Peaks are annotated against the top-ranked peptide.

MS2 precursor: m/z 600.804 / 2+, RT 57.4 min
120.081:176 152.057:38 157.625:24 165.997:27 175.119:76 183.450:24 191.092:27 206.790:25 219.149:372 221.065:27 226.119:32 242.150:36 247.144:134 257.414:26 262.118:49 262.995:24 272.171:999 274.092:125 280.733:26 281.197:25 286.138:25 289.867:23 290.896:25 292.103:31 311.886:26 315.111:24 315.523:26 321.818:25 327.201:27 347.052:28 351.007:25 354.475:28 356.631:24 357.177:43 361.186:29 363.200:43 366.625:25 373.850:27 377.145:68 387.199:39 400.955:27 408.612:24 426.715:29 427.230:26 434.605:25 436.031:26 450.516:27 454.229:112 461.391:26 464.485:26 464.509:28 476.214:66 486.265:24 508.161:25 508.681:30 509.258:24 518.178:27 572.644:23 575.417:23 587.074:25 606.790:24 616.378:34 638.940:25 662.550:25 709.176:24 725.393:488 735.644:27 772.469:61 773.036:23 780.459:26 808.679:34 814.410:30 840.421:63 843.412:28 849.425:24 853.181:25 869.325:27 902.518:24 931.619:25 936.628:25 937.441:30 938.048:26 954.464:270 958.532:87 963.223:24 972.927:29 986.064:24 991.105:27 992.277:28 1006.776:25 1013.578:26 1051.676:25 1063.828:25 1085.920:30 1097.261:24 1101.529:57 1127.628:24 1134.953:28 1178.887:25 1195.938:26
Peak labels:
- 175.12: y1
- 272.17: y2
- 387.20: y3
- 725.39: y6
- 363.20: y6²⁺
- 840.42: y7
- 954.46: y8
- 1101.53: y9
- 247.14: b2
- 361.19: b3
- 476.21: b4
- 814.41: b7
- 937.44: y8-NH3
- 219.15: a2
- 226.12: int(PQ)
- 242.15: int(QI)
- 262.12: int(FN)
- 357.18: int(QID)
- 377.15: int(FND)
- 454.23: int(DPQI)
- 120.08: F immonium
Hits: {"VFNDPQIDPR": "confident"}
Molecular formula: C53H81N15O17
Bonds covered: 7 of 9
Protein match: Coatomer subunit gamma (CHLRE_06g310750v5, A0A2K3DRN1)
Protein's organism: Chlamydomonas reinhardtii
Neutral mass: 1199.593 Da
Order not fixed by the main ion series: P5-I7

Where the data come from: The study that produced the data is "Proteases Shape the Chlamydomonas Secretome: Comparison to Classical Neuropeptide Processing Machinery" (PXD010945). The specimen is from Chlamydomonas reinhardtii. Conditions of this sample: material: soluble secretome of mating gametes; extract: SDS-PAGE gel slice, tryptic digest. Digestion protease: trypsin. The data come from Orbitrap Fusion.